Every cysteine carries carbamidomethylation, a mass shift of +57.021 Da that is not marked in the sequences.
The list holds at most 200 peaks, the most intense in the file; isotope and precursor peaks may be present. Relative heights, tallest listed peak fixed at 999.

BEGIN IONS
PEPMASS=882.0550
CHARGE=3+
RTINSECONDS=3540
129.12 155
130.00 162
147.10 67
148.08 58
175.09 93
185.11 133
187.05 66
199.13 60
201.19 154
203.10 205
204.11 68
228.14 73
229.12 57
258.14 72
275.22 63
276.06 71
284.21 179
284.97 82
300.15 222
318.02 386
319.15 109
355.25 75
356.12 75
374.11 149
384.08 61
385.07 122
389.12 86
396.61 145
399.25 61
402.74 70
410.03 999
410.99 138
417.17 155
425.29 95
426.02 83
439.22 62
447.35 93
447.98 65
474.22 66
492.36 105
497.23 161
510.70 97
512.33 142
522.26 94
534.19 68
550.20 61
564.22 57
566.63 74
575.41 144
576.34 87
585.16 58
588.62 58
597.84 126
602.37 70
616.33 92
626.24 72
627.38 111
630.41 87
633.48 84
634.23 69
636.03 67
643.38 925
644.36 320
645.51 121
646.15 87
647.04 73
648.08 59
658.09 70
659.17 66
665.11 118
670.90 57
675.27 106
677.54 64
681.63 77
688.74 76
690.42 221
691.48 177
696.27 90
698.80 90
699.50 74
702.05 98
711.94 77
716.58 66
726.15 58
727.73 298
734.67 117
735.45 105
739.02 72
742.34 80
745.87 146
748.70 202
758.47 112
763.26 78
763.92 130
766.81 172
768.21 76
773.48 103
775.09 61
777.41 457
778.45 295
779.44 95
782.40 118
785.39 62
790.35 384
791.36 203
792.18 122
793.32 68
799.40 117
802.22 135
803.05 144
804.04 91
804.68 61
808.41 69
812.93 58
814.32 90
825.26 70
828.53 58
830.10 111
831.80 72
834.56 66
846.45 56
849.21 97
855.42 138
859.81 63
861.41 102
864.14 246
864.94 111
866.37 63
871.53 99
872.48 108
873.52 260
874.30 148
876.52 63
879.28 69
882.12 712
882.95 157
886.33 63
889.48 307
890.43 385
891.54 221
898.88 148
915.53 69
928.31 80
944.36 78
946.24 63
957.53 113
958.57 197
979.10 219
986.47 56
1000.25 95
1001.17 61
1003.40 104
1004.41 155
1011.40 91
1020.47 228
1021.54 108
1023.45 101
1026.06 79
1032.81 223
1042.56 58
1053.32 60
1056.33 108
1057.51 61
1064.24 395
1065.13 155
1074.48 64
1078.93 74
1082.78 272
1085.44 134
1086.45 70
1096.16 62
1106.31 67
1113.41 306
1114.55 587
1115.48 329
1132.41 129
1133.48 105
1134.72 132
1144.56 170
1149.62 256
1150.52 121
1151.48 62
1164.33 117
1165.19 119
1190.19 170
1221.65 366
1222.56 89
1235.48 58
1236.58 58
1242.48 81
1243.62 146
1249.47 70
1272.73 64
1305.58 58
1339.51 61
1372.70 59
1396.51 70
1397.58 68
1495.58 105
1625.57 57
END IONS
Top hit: TTDVTGNCELPEGVEMVM[+15.9949]PGDNIK and a sodium ion in place of a proton (+21.982 Da), position not fixed by the fragments (0.90)
Observed mass: 2643.143 Da
Fragment matches: y_1 (147.10); y_3 (374.11); y_6 (643.38); y_7 (790.35); y_8 (889.48); y_9 (1020.47); y_10 (1149.62); y_12 (1305.58); y_19²⁺ (1064.24); y_20²⁺ (1114.55); y_21²⁺ (1164.33); y_22²⁺ (1221.65); b_2 (203.10); b_3 (318.02); b_4 (417.17); b_8 (849.21); b_9 (1000.25); b_10 (1113.41); b_12 (1339.51); b_13 (1396.51); b_13²⁺ (698.80); b_14 (1495.58); y_1-H2O (129.12); y_9-NH3 (1003.40); b_2-H2O (185.11); b_3-H2O (300.15); b_4-H2O (399.25); a_2 (175.09); y_10²⁺ or b_6 (575.41); y_6 isotope (644.36); y_7 isotope (791.36); b_9 isotope (1001.17); y_9 isotope (1021.54); y_10 isotope (1150.52); b_13 isotope (1397.58)

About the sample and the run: The proteins were cleaved with trypsin. Spectra were recorded on Orbitrap Fusion using HCD fragmentation. Fragment masses are of low resolution, good to about 0.5 m/z.